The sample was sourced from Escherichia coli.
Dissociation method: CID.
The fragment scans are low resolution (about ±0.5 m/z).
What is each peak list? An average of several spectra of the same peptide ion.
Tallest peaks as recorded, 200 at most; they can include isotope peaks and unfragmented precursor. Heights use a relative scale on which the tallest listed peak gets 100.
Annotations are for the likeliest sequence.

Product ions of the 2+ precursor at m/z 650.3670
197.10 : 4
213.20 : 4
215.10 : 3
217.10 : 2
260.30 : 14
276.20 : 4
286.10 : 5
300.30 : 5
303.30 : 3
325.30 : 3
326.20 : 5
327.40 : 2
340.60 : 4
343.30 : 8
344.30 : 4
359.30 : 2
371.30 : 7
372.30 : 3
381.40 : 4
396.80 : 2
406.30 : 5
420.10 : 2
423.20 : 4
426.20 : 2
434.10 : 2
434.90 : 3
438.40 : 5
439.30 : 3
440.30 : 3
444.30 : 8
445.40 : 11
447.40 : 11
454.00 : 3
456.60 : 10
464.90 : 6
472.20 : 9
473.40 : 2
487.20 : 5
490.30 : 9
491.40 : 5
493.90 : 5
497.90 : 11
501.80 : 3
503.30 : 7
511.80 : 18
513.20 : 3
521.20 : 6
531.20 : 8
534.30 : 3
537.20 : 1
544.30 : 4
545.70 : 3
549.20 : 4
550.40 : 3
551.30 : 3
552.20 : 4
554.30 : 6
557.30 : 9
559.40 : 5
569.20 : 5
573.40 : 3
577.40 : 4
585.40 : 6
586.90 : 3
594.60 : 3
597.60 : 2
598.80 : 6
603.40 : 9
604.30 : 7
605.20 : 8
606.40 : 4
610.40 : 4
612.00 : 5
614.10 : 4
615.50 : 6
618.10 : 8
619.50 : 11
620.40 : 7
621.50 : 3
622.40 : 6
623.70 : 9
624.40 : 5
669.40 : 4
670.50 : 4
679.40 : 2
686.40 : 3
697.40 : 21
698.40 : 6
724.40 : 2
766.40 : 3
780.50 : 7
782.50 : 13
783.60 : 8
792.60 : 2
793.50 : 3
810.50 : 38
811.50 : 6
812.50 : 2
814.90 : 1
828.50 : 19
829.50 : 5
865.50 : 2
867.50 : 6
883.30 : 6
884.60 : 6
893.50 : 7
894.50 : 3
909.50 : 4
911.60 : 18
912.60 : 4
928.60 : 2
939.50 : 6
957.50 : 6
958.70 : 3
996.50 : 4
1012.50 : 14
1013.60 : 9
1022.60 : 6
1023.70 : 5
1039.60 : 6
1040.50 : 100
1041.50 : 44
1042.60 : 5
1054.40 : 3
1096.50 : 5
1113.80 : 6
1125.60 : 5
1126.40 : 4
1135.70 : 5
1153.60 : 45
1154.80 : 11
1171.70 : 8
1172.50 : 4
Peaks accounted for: y2 260.30; b3-18 325.30; b3-17 326.20; b3 343.30; y3-18 371.30; a4 444.30; b4 472.20; b4+i 473.40; y4 490.30; b5-18 551.30; y9^2 557.30; y5-18 585.40; y5 603.40; b6-18 679.40; b6 697.40; b6+i 698.40; a7 782.50; b7-17 793.50; b7 810.50; y7 828.50; y7+i 829.50; b8-18 893.50; b8 911.60; b8+i 912.60; y8-18 939.50; y8 957.50; b9-18 1022.60; b9-18+i 1023.70; b9 1040.50; b9+i 1041.50; b10-18 1135.70; b10 1153.60
Best match: SVREPQLTELK - high
Share of listed intensity explained: 47%